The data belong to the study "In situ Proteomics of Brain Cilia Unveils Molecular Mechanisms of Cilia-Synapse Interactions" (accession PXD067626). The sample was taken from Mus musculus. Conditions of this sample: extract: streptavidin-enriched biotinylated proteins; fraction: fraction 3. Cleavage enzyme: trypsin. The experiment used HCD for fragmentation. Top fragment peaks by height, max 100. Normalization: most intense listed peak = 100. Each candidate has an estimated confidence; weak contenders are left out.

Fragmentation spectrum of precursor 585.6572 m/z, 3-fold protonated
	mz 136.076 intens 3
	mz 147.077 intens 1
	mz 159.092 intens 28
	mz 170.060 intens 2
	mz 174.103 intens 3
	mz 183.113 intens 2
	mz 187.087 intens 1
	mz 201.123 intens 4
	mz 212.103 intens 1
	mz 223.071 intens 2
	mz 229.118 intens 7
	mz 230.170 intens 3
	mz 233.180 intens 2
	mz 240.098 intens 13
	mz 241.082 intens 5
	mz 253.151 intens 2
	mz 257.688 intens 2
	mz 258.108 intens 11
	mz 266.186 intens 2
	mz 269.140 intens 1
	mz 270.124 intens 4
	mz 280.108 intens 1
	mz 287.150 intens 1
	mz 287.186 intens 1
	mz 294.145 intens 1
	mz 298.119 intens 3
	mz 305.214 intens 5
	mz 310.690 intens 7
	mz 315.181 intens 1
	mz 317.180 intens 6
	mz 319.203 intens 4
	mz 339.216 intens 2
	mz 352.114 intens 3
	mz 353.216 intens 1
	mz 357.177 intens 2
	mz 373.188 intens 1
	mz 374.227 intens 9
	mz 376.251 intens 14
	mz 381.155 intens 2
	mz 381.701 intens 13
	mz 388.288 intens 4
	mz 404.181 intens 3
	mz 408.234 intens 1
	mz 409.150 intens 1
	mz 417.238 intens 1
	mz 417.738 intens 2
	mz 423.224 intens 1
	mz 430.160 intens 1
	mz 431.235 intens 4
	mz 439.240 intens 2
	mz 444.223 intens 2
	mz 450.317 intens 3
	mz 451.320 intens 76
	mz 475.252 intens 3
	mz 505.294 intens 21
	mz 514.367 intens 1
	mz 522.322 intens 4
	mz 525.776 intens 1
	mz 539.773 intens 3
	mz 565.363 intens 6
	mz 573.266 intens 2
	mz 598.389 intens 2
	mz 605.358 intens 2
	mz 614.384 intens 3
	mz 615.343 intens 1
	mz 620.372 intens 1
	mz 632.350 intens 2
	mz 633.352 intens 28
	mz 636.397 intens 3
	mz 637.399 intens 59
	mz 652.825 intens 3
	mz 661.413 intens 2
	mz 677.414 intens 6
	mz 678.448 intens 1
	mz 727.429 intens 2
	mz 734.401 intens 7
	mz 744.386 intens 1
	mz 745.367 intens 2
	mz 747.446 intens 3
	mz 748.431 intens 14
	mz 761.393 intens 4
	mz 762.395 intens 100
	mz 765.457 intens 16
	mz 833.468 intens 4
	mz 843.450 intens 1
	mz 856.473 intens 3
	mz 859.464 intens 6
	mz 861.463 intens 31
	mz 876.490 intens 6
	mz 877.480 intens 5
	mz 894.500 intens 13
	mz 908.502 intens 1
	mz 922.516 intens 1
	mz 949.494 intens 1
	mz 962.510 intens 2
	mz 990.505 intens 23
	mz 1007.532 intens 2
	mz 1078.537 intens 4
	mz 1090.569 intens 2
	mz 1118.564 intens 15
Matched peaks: 451.320 y1 +K[TMTpro], 637.399 y2 +W, 319.203 y2++, 765.457 y3 +Q, 894.500 y4 +E, 376.251 b1 +[TMTpro]-A, 505.294 b2 +E, 633.352 b3 +Q, 762.395 b4 +E, 861.463 b5 +V, 990.505 b6 +E, 1118.564 b7 +Q, 620.372 y2-NH3, 310.690 y2-NH3++, 747.446 y3-H2O, 748.431 y3-NH3, 876.490 y4-H2O, 877.480 y4-NH3, 439.240 y4-NH3++, 615.343 b3-H2O, 744.386 b4-H2O, 745.367 b4-NH3, 843.450 b5-H2O, 605.358 a3, 734.401 a4, 833.468 a5, 962.510 a6, 1090.569 a7, 201.123 internal-EV-CO, 229.118 internal-EV, 240.098 internal-EQ-H2O, 258.108 internal-EQ, 357.177 internal-QEV, 159.092 immonium W, 305.214 whole tag
Candidate: [TMTpro]-AEQEVEQWK[TMTpro]
Est. probability: 0.99
Monoisotopic mass: 1753.9496 Da; Error: +0.1 ppm; Intensity explained: 75%; Precursor neutral mass: 1753.950 Da; Residues the ladder does not order: none